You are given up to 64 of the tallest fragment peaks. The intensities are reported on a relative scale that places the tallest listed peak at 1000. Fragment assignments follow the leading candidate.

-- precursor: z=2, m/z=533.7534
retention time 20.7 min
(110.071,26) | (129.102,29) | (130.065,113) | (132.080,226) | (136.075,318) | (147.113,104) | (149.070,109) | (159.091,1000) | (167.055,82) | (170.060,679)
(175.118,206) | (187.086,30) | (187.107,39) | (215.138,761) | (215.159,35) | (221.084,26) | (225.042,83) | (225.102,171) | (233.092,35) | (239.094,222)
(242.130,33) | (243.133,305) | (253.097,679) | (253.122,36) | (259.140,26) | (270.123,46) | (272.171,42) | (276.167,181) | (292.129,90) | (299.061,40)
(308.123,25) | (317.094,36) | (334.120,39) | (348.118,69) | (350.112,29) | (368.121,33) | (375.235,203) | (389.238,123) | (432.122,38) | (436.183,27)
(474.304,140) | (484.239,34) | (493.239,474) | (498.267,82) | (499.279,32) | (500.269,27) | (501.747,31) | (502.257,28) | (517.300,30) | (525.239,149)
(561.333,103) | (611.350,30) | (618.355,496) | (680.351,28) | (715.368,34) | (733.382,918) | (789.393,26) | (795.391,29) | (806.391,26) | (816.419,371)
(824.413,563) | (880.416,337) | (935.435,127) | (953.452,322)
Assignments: y1 = 175.12 | y2 = 276.17 | y3 = 375.24 | y4 = 474.30 | y5 = 561.33 | y6 = 618.36 | y7 = 733.38 | y8 = 880.42 | b2 = 334.12 | y2-NH3 = 259.14 | y7-H2O = 715.37 | y8-CH4SO = 816.42 | b2-CH4SO = 270.12 | precursor-NH3(2+) = 525.24 | W immonium = 159.09
Best match: WM(+15.99)DGSVVTR
Probability correct: 0.99
Other possibilities: nothing close
Modifications: oxidation on M2 | Monoisotopic mass: 1065.4913 Da | Precursor error: +0.9 ppm | Share of listed intensity explained: 39% | Organism: Homo sapiens | Observed mass: 1065.492 Da

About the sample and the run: Organism(s): Homo sapiens. The sample: material: urine; clinical group: healthy; extract: protein fraction (ultrafiltration retentate, digested); fraction: fraction 3-5; method: LC-MS/MS, Q Exactive. Fragmentation = HCD.